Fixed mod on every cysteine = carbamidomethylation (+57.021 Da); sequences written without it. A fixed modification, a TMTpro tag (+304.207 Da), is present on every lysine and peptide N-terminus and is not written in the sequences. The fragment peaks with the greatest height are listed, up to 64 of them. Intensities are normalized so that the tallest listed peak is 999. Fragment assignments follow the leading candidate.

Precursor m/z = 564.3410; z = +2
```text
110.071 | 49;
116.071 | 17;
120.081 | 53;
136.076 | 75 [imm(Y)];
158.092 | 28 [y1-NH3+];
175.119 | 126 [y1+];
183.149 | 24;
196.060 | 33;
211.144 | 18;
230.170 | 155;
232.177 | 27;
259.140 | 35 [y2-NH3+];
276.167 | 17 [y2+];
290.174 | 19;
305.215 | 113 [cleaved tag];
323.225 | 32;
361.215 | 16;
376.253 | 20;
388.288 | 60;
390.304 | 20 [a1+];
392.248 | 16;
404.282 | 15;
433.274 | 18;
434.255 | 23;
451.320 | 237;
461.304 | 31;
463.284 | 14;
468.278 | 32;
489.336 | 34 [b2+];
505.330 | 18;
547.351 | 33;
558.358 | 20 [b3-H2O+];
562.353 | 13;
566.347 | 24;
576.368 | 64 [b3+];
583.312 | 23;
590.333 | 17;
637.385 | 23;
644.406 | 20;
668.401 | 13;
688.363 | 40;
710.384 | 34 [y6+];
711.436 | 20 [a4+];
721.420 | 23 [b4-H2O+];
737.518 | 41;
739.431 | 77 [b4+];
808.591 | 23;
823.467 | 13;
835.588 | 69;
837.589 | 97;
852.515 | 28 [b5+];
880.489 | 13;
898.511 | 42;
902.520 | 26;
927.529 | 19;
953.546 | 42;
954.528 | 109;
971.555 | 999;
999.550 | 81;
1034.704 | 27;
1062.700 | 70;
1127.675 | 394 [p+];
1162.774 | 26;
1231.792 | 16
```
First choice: LASYLTR [high, 99%]
Mods: only the fixed ones
Chemical formula: C45[13C]7H87N11[15N]2O14
Mass error: +0.3 ppm
Share of listed intensity explained: 28%
Measured neutral mass: 1126.667 Da
Order not shown by the fragments: none

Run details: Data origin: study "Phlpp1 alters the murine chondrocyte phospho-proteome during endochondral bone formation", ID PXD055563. Origin (species): Mus musculus. The sample: material: chondrocytes; extract: total protein (unenriched); fraction: 04. The proteins had been digested by trypsin. Instrument for these spectra: Orbitrap Fusion Lumos.